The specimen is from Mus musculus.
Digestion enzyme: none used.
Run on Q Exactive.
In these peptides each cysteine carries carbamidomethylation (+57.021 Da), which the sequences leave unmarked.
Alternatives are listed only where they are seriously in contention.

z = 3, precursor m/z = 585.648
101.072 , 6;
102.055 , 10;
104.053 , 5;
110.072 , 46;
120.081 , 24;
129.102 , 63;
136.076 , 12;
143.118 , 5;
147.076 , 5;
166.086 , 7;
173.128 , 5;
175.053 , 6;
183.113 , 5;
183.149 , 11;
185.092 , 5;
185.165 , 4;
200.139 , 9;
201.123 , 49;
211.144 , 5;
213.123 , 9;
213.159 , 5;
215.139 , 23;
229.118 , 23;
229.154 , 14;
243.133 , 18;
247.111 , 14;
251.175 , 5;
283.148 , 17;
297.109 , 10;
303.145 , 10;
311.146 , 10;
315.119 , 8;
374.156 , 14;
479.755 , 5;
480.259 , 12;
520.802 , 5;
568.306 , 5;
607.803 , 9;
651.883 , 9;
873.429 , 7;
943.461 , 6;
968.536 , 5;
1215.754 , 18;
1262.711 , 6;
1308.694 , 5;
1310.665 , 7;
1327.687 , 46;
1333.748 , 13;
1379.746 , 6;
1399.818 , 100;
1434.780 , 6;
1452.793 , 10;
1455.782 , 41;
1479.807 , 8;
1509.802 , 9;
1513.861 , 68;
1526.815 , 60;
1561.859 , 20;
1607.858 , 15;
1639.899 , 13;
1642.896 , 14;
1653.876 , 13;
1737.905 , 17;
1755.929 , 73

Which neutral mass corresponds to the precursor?
1753.922 Da; that is (m/z − 1.00728) times 3.

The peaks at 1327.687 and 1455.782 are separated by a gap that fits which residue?
Spacing 128.095 -> lysine (K), residue mass 128.095.

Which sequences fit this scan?
DLAKLNQVARQQSHF, probability 0.99

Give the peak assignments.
{"imm(Q)": 101.072, "imm(H)": 110.072, "imm(F)": 120.081, "y1": 166.086, "a2": 201.123, "b2": 229.118, "y2": 303.145, "y10++": 607.803, "y7": 873.429, "y11-NH3": 1310.665, "y11": 1327.687, "b13-H2O": 1434.780, "b13": 1452.793, "y12": 1455.782, "y13-NH3": 1509.802, "y13": 1526.815, "y14": 1639.899}